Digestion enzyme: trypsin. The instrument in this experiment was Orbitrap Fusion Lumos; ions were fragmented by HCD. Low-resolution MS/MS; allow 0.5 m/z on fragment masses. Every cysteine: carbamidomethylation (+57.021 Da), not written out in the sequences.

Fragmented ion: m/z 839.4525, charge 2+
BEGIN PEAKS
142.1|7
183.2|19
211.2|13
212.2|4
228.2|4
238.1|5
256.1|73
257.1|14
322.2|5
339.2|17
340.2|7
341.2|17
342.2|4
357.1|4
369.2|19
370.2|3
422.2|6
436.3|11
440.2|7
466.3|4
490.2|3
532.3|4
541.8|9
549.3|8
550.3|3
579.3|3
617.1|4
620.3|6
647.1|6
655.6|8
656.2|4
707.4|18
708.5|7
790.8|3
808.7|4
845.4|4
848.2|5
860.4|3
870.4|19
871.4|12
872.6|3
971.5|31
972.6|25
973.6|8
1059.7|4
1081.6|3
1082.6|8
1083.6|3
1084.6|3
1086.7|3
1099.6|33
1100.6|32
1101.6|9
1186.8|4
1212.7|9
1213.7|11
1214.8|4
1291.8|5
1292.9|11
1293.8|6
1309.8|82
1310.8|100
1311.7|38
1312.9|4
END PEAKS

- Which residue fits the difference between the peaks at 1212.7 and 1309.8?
  Difference 97.1, in line with proline (P) (residue mass 97.1).

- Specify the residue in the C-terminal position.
  R (arginine).

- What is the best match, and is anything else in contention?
  [Formyl]-INLPIQTYSALNFR
Conf.: highly likely, 90%

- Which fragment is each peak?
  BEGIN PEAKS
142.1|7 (b1)
183.2|19 (?)
211.2|13 (?)
212.2|4 (?)
228.2|4 (a2)
238.1|5 (b2-H2O)
256.1|73 (b2)
257.1|14 (?)
322.2|5 (y2)
339.2|17 (?)
340.2|7 (?)
341.2|17 (a3)
342.2|4 (?)
357.1|4 (?)
369.2|19 (b3)
370.2|3 (b3 isotope)
422.2|6 (?)
436.3|11 (y3)
440.2|7 (?)
466.3|4 (b4)
490.2|3 (?)
532.3|4 (y4-NH3)
541.8|9 (?)
549.3|8 (y4)
550.3|3 (?)
579.3|3 (b5)
617.1|4 (?)
620.3|6 (y5)
647.1|6 (?)
655.6|8 (y11++)
656.2|4 (?)
707.4|18 (y6 or b6)
708.5|7 (?)
790.8|3 (?)
808.7|4 (?)
845.4|4 (?)
848.2|5 (?)
860.4|3 (?)
870.4|19 (y7)
871.4|12 (y7 isotope)
872.6|3 (?)
971.5|31 (y8)
972.6|25 (?)
973.6|8 (?)
1059.7|4 (?)
1081.6|3 (y9-H2O)
1082.6|8 (y9-NH3)
1083.6|3 (y9-NH3 isotope)
1084.6|3 (?)
1086.7|3 (?)
1099.6|33 (y9)
1100.6|32 (?)
1101.6|9 (?)
1186.8|4 (?)
1212.7|9 (y10)
1213.7|11 (?)
1214.8|4 (?)
1291.8|5 (y11-H2O)
1292.9|11 (?)
1293.8|6 (?)
1309.8|82 (y11)
1310.8|100 (?)
1311.7|38 (?)
1312.9|4 (?)
END PEAKS

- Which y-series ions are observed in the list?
  y2, y3, y4, y5, y7, y8, y9, y10 and y11.

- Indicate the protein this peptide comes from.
  Desmin (DES, P17661), residues 416 to 429.

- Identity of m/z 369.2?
  That's b3 at m/z 369.2, in other words the first 3 residues (INL), charge 1+.

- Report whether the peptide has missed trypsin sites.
  No site was missed.